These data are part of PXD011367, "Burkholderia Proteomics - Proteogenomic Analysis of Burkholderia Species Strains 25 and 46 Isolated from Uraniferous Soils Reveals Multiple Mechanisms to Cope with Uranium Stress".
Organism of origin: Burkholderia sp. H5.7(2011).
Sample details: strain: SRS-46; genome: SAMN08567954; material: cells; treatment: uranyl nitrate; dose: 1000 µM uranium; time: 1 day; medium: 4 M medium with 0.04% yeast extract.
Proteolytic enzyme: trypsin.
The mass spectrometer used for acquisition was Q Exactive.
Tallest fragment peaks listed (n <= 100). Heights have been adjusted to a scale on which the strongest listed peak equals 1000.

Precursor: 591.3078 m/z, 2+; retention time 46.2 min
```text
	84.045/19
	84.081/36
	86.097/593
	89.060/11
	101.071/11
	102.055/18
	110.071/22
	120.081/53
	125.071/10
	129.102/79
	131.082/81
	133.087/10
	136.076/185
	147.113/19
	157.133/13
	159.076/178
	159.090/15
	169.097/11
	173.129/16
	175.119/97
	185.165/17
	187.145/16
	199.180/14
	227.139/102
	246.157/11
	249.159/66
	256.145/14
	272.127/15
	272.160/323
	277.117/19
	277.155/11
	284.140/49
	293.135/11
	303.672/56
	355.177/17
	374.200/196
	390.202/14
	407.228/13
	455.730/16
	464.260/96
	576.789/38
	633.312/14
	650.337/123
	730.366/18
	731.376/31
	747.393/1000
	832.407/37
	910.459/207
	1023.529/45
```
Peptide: SALYPWAFAR (0.99)
Mods: none
Precursor error: -1.6 ppm
Share of listed intensity explained: 84%
Backbone bonds with an ion: 7 of 9
Precursor neutral mass: 1180.601 Da
Peak assignments: 86.097 = immonium L/I, 120.081 = immonium F, 131.082 = a2, 136.076 = immonium Y, 159.076 = b2, 159.090 = immonium W, 175.119 = y1, 246.157 = y2, 249.159 = internal LY-CO, 256.145 = internal PW-CO, 272.160 = b3, 277.155 = internal LY, 284.140 = internal PW, 355.177 = internal PWA, 374.200 = y6^2, 455.730 = y7^2, 464.260 = y4, 633.312 = y5-NH3, 650.337 = y5, 730.366 = y6-NH3, 747.393 = y6, 910.459 = y7, 1023.529 = y8